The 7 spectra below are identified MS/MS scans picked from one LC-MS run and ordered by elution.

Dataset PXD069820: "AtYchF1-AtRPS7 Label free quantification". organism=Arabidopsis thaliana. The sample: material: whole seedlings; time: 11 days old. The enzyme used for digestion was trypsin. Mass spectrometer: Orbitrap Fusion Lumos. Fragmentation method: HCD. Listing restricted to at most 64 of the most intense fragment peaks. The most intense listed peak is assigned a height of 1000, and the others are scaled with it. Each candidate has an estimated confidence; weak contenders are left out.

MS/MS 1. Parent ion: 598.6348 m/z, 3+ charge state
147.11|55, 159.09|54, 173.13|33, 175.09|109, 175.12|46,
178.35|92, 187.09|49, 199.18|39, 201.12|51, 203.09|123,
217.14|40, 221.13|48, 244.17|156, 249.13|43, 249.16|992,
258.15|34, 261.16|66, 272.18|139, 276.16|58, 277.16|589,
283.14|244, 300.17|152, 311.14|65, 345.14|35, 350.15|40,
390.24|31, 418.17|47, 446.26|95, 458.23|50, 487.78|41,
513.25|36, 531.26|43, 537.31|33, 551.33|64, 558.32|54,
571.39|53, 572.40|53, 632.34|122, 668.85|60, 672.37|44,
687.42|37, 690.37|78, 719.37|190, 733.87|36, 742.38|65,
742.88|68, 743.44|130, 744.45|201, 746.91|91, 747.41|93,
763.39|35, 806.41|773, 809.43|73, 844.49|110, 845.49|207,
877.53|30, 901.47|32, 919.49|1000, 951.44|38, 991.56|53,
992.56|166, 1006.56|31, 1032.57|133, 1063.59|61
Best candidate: FYFSNEENGLLHVPK
Confidence in the match: 90%
Modified residues: none | Theoretical neutral mass: 1792.8784 Da | From protein: ER membrane protein complex subunit 3 (At4g12590, Q9SU27)
Ions assigned:
147.11|55 "y1", 159.09|54 "unassigned", 173.13|33 "unassigned", 175.09|109 "unassigned", 175.12|46 "unassigned",
178.35|92 "unassigned", 187.09|49 "unassigned", 199.18|39 "unassigned", 201.12|51 "unassigned", 203.09|123 "unassigned",
217.14|40 "unassigned", 221.13|48 "unassigned", 244.17|156 "y2", 249.13|43 "unassigned", 249.16|992 "unassigned",
258.15|34 "unassigned", 261.16|66 "unassigned", 272.18|139 "unassigned", 276.16|58 "unassigned", 277.16|589 "unassigned",
283.14|244 "a2", 300.17|152 "unassigned", 311.14|65 "b2", 345.14|35 "unassigned", 350.15|40 "unassigned",
390.24|31 "unassigned", 418.17|47 "unassigned", 446.26|95 "unassigned", 458.23|50 "unassigned", 487.78|41 "unassigned",
513.25|36 "unassigned", 531.26|43 "unassigned", 537.31|33 "unassigned", 551.33|64 "unassigned", 558.32|54 "unassigned",
571.39|53 "unassigned", 572.40|53 "unassigned", 632.34|122 "unassigned", 668.85|60 "y12 2+", 672.37|44 "unassigned",
687.42|37 "unassigned", 690.37|78 "unassigned", 719.37|190 "unassigned", 733.87|36 "y13-NH3 2+", 742.38|65 "y13 2+",
742.88|68 "y13 2+ isotope", 743.44|130 "unassigned", 744.45|201 "unassigned", 746.91|91 "unassigned", 747.41|93 "unassigned",
763.39|35 "unassigned", 806.41|773 "unassigned", 809.43|73 "unassigned", 844.49|110 "unassigned", 845.49|207 "unassigned",
877.53|30 "y8", 901.47|32 "unassigned", 919.49|1000 "unassigned", 951.44|38 "unassigned", 991.56|53 "unassigned",
992.56|166 "unassigned", 1006.56|31 "unassigned", 1032.57|133 "unassigned", 1063.59|61 "unassigned"
Likely also present: YLISSWGIEK, 2+, precursor 598.32. Ions: 276.16 = y2, 277.16 = b2, 390.24 = b3, 446.26 = y4, 632.34 = y5, 719.37 = y6, 806.41 = y7, 919.49 = y8, 1032.57 = y9

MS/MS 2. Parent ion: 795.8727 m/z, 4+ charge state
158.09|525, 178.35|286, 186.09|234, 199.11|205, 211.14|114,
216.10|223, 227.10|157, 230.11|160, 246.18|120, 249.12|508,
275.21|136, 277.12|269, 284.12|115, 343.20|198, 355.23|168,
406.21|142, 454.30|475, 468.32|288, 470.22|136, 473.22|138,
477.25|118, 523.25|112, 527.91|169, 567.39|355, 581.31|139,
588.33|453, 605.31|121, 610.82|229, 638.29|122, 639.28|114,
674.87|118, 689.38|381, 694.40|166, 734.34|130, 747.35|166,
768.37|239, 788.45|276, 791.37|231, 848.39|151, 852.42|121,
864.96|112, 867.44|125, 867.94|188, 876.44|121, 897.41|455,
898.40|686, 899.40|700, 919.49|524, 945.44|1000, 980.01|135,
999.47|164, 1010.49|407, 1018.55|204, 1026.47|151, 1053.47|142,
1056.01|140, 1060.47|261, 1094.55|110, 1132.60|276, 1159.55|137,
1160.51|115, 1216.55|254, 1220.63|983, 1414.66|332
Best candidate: NAPEGSFFLLHAC[Carbamidomethyl]AHNPTGVDPTEEQWR
Confidence in the match: 90%
Modified residues: carbamidomethylation on C13 | Theoretical neutral mass: 3179.4519 Da
Ions assigned:
158.09|525 "a2", 178.35|286 "unassigned", 186.09|234 "b2", 199.11|205 "unassigned", 211.14|114 "unassigned",
216.10|223 "unassigned", 227.10|157 "unassigned", 230.11|160 "unassigned", 246.18|120 "unassigned", 249.12|508 "unassigned",
275.21|136 "unassigned", 277.12|269 "unassigned", 284.12|115 "internal PEG", 343.20|198 "unassigned", 355.23|168 "unassigned",
406.21|142 "unassigned", 454.30|475 "unassigned", 468.32|288 "unassigned", 470.22|136 "internal PTGVD", 473.22|138 "y7 2+",
477.25|118 "unassigned", 523.25|112 "unassigned", 527.91|169 "unassigned", 567.39|355 "unassigned", 581.31|139 "unassigned",
588.33|453 "unassigned", 605.31|121 "unassigned", 610.82|229 "unassigned", 638.29|122 "unassigned", 639.28|114 "unassigned",
674.87|118 "unassigned", 689.38|381 "unassigned", 694.40|166 "unassigned", 734.34|130 "unassigned", 747.35|166 "y5",
768.37|239 "unassigned", 788.45|276 "unassigned", 791.37|231 "p-H2O 4+", 848.39|151 "y6", 852.42|121 "unassigned",
864.96|112 "unassigned", 867.44|125 "unassigned", 867.94|188 "unassigned", 876.44|121 "unassigned", 897.41|455 "unassigned",
898.40|686 "unassigned", 899.40|700 "unassigned", 919.49|524 "unassigned", 945.44|1000 "y7", 980.01|135 "unassigned",
999.47|164 "unassigned", 1010.49|407 "unassigned", 1018.55|204 "unassigned", 1026.47|151 "unassigned", 1053.47|142 "unassigned",
1056.01|140 "unassigned", 1060.47|261 "y8", 1094.55|110 "unassigned", 1132.60|276 "unassigned", 1159.55|137 "y9",
1160.51|115 "unassigned", 1216.55|254 "y10", 1220.63|983 "unassigned", 1414.66|332 "y12"
Likely also present: FEDNFDATSNLNVMVTPTDKK, 3+, precursor 796.05. Ions: 275.21 = y2, 277.12 = b2, 588.33 = y5, 689.38 = y6, 788.45 = y7, 919.49 = y8, 1018.55 = y9, 1132.60 = y10

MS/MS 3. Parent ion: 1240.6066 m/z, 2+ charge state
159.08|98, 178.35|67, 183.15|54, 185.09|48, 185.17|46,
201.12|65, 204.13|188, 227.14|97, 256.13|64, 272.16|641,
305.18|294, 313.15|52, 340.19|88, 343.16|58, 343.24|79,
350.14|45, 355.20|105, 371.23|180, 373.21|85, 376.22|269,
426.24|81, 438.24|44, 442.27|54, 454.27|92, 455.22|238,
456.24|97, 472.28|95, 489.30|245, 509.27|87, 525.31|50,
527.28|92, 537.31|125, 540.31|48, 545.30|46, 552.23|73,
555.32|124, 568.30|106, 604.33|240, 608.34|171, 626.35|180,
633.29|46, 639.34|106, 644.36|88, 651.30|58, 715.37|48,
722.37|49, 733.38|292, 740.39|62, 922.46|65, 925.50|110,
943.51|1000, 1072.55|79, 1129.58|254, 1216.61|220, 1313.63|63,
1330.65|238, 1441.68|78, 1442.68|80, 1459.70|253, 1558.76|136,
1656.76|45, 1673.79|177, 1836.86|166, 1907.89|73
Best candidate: SALVTTAYDVENSGEPIEDLATGK
Confidence in the match: 99%
Modified residues: none | Theoretical neutral mass: 2479.1966 Da
Ions assigned:
159.08|98 "b2", 178.35|67 "unassigned", 183.15|54 "unassigned", 185.09|48 "unassigned", 185.17|46 "unassigned",
201.12|65 "internal VT", 204.13|188 "y2", 227.14|97 "unassigned", 256.13|64 "unassigned", 272.16|641 "b3",
305.18|294 "y3", 313.15|52 "unassigned", 340.19|88 "internal EPI", 343.16|58 "internal VEN", 343.24|79 "a4",
350.14|45 "internal AYD", 355.20|105 "unassigned", 371.23|180 "b4", 373.21|85 "internal VTTA", 376.22|269 "y4",
426.24|81 "unassigned", 438.24|44 "unassigned", 442.27|54 "unassigned", 454.27|92 "b5-H2O", 455.22|238 "internal PIED",
456.24|97 "unassigned", 472.28|95 "b5", 489.30|245 "y5", 509.27|87 "unassigned", 525.31|50 "unassigned",
527.28|92 "unassigned", 537.31|125 "unassigned", 540.31|48 "unassigned", 545.30|46 "unassigned", 552.23|73 "unassigned",
555.32|124 "b6-H2O", 568.30|106 "internal PIEDL", 604.33|240 "y6", 608.34|171 "unassigned", 626.35|180 "b7-H2O",
633.29|46 "unassigned", 639.34|106 "internal PIEDLA", 644.36|88 "b7", 651.30|58 "unassigned", 715.37|48 "y7-H2O",
722.37|49 "unassigned", 733.38|292 "y7", 740.39|62 "unassigned", 922.46|65 "b9", 925.50|110 "y9-H2O",
943.51|1000 "y9", 1072.55|79 "y10", 1129.58|254 "y11", 1216.61|220 "y12", 1313.63|63 "y13-NH3",
1330.65|238 "y13", 1441.68|78 "y14-H2O", 1442.68|80 "y14-NH3", 1459.70|253 "y14", 1558.76|136 "y15",
1656.76|45 "y16-NH3", 1673.79|177 "y16", 1836.86|166 "y17", 1907.89|73 "y18"

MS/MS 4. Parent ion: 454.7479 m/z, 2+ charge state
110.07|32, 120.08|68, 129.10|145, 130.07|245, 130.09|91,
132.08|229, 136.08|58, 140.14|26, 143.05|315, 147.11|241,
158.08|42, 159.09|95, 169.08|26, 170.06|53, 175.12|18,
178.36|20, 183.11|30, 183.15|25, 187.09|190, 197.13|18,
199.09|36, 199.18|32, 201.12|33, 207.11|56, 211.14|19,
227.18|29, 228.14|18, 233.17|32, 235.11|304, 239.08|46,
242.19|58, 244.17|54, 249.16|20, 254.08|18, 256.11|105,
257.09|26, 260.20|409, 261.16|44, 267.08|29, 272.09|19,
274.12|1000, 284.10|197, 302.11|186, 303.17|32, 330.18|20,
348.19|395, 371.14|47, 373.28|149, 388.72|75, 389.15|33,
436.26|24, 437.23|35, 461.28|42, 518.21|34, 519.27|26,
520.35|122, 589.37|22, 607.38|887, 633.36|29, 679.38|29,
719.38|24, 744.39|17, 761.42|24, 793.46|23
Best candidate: DWSFILK
Confidence in the match: 99%
Modified residues: none | Theoretical neutral mass: 907.4804 Da
Ions assigned:
110.07|32 "unassigned", 120.08|68 "F immonium", 129.10|145 "y1-H2O", 130.07|245 "unassigned", 130.09|91 "y1-NH3",
132.08|229 "unassigned", 136.08|58 "unassigned", 140.14|26 "unassigned", 143.05|315 "unassigned", 147.11|241 "y1",
158.08|42 "unassigned", 159.09|95 "W immonium", 169.08|26 "unassigned", 170.06|53 "unassigned", 175.12|18 "unassigned",
178.36|20 "unassigned", 183.11|30 "unassigned", 183.15|25 "unassigned", 187.09|190 "unassigned", 197.13|18 "unassigned",
199.09|36 "unassigned", 199.18|32 "internal IL-CO", 201.12|33 "unassigned", 207.11|56 "internal SF-CO", 211.14|19 "unassigned",
227.18|29 "internal IL", 228.14|18 "unassigned", 233.17|32 "internal FI-CO", 235.11|304 "internal SF", 239.08|46 "unassigned",
242.19|58 "y2-H2O", 244.17|54 "unassigned", 249.16|20 "unassigned", 254.08|18 "unassigned", 256.11|105 "unassigned",
257.09|26 "unassigned", 260.20|409 "y2", 261.16|44 "internal FI", 267.08|29 "unassigned", 272.09|19 "unassigned",
274.12|1000 "a2", 284.10|197 "b2-H2O", 302.11|186 "b2", 303.17|32 "unassigned", 330.18|20 "internal SFI-H2O",
348.19|395 "internal SFI", 371.14|47 "b3-H2O", 373.28|149 "y3", 388.72|75 "y6-NH3 2+", 389.15|33 "b3",
436.26|24 "unassigned", 437.23|35 "unassigned", 461.28|42 "internal SFIL", 518.21|34 "b4-H2O", 519.27|26 "unassigned",
520.35|122 "y4", 589.37|22 "y5-H2O", 607.38|887 "y5", 633.36|29 "unassigned", 679.38|29 "unassigned",
719.38|24 "unassigned", 744.39|17 "unassigned", 761.42|24 "unassigned", 793.46|23 "y6"

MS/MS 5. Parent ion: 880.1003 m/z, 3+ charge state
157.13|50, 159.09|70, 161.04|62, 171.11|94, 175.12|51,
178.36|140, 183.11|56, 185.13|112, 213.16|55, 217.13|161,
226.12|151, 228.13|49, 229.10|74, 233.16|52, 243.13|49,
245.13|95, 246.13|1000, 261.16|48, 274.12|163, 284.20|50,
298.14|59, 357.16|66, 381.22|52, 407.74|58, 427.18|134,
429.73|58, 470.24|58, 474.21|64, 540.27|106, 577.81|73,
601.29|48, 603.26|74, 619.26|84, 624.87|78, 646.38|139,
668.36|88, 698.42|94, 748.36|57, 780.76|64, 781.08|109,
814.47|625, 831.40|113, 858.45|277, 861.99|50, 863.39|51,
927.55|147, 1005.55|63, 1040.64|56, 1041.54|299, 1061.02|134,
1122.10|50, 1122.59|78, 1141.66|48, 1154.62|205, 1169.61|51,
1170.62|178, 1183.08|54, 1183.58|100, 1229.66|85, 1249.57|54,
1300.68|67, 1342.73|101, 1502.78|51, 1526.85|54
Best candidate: C[Carbamidomethyl]IPFPQMFDSC[Carbamidomethyl]NTLLPAEELKK
Confidence in the match: 90%
Modified residues: carbamidomethylation on C1 and carbamidomethylation on C11 | Theoretical neutral mass: 2637.2641 Da
Ions assigned:
157.13|50 "unassigned", 159.09|70 "unassigned", 161.04|62 "unassigned", 171.11|94 "unassigned", 175.12|51 "unassigned",
178.36|140 "unassigned", 183.11|56 "unassigned", 185.13|112 "unassigned", 213.16|55 "unassigned", 217.13|161 "unassigned",
226.12|151 "unassigned", 228.13|49 "unassigned", 229.10|74 "unassigned", 233.16|52 "unassigned", 243.13|49 "unassigned",
245.13|95 "unassigned", 246.13|1000 "a2", 261.16|48 "unassigned", 274.12|163 "b2", 284.20|50 "unassigned",
298.14|59 "internal PAE", 357.16|66 "internal PQM", 381.22|52 "unassigned", 407.74|58 "y7 2+", 427.18|134 "internal PAEE",
429.73|58 "unassigned", 470.24|58 "internal PFPQ", 474.21|64 "unassigned", 540.27|106 "internal PAEEL", 577.81|73 "unassigned",
601.29|48 "unassigned", 603.26|74 "unassigned", 619.26|84 "internal PQMFD", 624.87|78 "unassigned", 646.38|139 "y5",
668.36|88 "internal PAEELK", 698.42|94 "unassigned", 748.36|57 "unassigned", 780.76|64 "unassigned", 781.08|109 "unassigned",
814.47|625 "y7", 831.40|113 "unassigned", 858.45|277 "unassigned", 861.99|50 "unassigned", 863.39|51 "unassigned",
927.55|147 "y8", 1005.55|63 "unassigned", 1040.64|56 "y9", 1041.54|299 "unassigned", 1061.02|134 "y18 2+",
1122.10|50 "unassigned", 1122.59|78 "unassigned", 1141.66|48 "unassigned", 1154.62|205 "unassigned", 1169.61|51 "unassigned",
1170.62|178 "unassigned", 1183.08|54 "y20 2+", 1183.58|100 "y20 2+ isotope", 1229.66|85 "unassigned", 1249.57|54 "unassigned",
1300.68|67 "unassigned", 1342.73|101 "unassigned", 1502.78|51 "y13", 1526.85|54 "unassigned"
Likely also present: VALFNSDGNPVAILSDIEIYKHPK, 3+, precursor 880.81. Ions: 171.11 = b2, 284.20 = b3, 1229.66 = y10, 1342.73 = y11, 1526.85 = y13

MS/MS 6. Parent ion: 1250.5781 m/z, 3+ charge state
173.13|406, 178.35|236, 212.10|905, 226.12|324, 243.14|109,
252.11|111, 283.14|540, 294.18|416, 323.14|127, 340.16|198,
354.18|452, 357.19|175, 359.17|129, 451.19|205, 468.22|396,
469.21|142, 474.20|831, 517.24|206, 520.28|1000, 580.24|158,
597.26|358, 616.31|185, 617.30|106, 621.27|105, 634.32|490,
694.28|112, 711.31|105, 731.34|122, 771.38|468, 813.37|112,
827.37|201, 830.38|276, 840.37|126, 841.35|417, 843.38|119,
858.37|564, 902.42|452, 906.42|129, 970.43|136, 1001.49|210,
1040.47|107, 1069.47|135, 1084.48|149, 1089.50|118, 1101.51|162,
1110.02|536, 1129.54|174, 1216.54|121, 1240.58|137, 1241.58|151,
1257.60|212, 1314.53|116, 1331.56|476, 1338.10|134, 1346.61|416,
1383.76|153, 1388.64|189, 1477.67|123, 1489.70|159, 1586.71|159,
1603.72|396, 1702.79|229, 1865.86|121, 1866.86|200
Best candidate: SIPNAGQEGGFPNFDPQQYVNTMQQVMHNPEFK
Confidence in the match: 90%
Modified residues: none | Theoretical neutral mass: 3748.7039 Da
Ions assigned:
173.13|406 "a2", 178.35|236 "unassigned", 212.10|905 "internal PN", 226.12|324 "internal PQ", 243.14|109 "unassigned",
252.11|111 "internal HN", 283.14|540 "internal PNA", 294.18|416 "y2", 323.14|127 "unassigned", 340.16|198 "internal PNAG",
354.18|452 "internal PQQ", 357.19|175 "unassigned", 359.17|129 "internal FPN", 451.19|205 "unassigned", 468.22|396 "internal PNAGQ",
469.21|142 "unassigned", 474.20|831 "internal PNFD", 517.24|206 "internal PQQY", 520.28|1000 "y4", 580.24|158 "unassigned",
597.26|358 "internal PNAGQE", 616.31|185 "y5-H2O", 617.30|106 "y5-NH3", 621.27|105 "unassigned", 634.32|490 "y5",
694.28|112 "unassigned", 711.31|105 "unassigned", 731.34|122 "unassigned", 771.38|468 "y6", 813.37|112 "unassigned",
827.37|201 "unassigned", 830.38|276 "unassigned", 840.37|126 "unassigned", 841.35|417 "unassigned", 843.38|119 "unassigned",
858.37|564 "unassigned", 902.42|452 "y7", 906.42|129 "unassigned", 970.43|136 "unassigned", 1001.49|210 "y8",
1040.47|107 "b11-H2O", 1069.47|135 "unassigned", 1084.48|149 "unassigned", 1089.50|118 "unassigned", 1101.51|162 "y18-NH3 2+",
1110.02|536 "y18 2+", 1129.54|174 "y9", 1216.54|121 "unassigned", 1240.58|137 "y10-NH3", 1241.58|151 "y10-NH3 isotope",
1257.60|212 "y10", 1314.53|116 "unassigned", 1331.56|476 "unassigned", 1338.10|134 "y22-NH3 2+", 1346.61|416 "y22 2+",
1383.76|153 "unassigned", 1388.64|189 "y11", 1477.67|123 "unassigned", 1489.70|159 "y12", 1586.71|159 "y13-NH3",
1603.72|396 "y13", 1702.79|229 "y14", 1865.86|121 "y15", 1866.86|200 "b18-H2O"

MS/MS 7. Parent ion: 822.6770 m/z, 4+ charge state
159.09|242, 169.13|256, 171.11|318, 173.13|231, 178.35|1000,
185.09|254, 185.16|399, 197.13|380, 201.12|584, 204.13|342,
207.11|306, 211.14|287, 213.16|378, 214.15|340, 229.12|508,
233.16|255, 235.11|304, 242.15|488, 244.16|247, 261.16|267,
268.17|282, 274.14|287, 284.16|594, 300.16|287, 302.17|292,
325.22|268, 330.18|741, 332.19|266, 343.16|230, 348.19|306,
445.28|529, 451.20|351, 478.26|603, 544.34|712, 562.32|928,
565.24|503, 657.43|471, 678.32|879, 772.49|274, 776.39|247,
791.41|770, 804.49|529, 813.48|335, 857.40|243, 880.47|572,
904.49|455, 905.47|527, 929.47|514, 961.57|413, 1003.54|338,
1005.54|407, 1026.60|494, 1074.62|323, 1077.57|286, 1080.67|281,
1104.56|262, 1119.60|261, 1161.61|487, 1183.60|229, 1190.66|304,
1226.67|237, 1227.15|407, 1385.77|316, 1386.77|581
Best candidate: FSLVEMEPTTFFVPHHLDADAVFIVLQGK
Confidence in the match: 90%
Modified residues: none | Theoretical neutral mass: 3286.6737 Da
Ions assigned:
159.09|242 "unassigned", 169.13|256 "unassigned", 171.11|318 "unassigned", 173.13|231 "unassigned", 178.35|1000 "unassigned",
185.09|254 "unassigned", 185.16|399 "unassigned", 197.13|380 "unassigned", 201.12|584 "unassigned", 204.13|342 "y2",
207.11|306 "a2", 211.14|287 "unassigned", 213.16|378 "unassigned", 214.15|340 "unassigned", 229.12|508 "unassigned",
233.16|255 "unassigned", 235.11|304 "b2", 242.15|488 "unassigned", 244.16|247 "unassigned", 261.16|267 "unassigned",
268.17|282 "unassigned", 274.14|287 "unassigned", 284.16|594 "unassigned", 300.16|287 "internal PTT", 302.17|292 "unassigned",
325.22|268 "unassigned", 330.18|741 "b3-H2O", 332.19|266 "y3", 343.16|230 "unassigned", 348.19|306 "b3",
445.28|529 "y4", 451.20|351 "unassigned", 478.26|603 "unassigned", 544.34|712 "y5", 562.32|928 "unassigned",
565.24|503 "unassigned", 657.43|471 "y6", 678.32|879 "unassigned", 772.49|274 "unassigned", 776.39|247 "unassigned",
791.41|770 "unassigned", 804.49|529 "y7", 813.48|335 "unassigned", 857.40|243 "unassigned", 880.47|572 "unassigned",
904.49|455 "unassigned", 905.47|527 "unassigned", 929.47|514 "unassigned", 961.57|413 "unassigned", 1003.54|338 "y18 2+",
1005.54|407 "unassigned", 1026.60|494 "unassigned", 1074.62|323 "unassigned", 1077.57|286 "unassigned", 1080.67|281 "unassigned",
1104.56|262 "unassigned", 1119.60|261 "unassigned", 1161.61|487 "unassigned", 1183.60|229 "unassigned", 1190.66|304 "unassigned",
1226.67|237 "unassigned", 1227.15|407 "unassigned", 1385.77|316 "unassigned", 1386.77|581 "unassigned"
Likely also present: TSILGVAPVKIPVALTLLLNSC[Carbamidomethyl]GK, 3+, precursor 822.16. Ions: 302.17 = b3, 451.20 = y4, 565.24 = y5, 678.32 = y6, 791.41 = y7, 904.49 = y8, 1005.54 = y9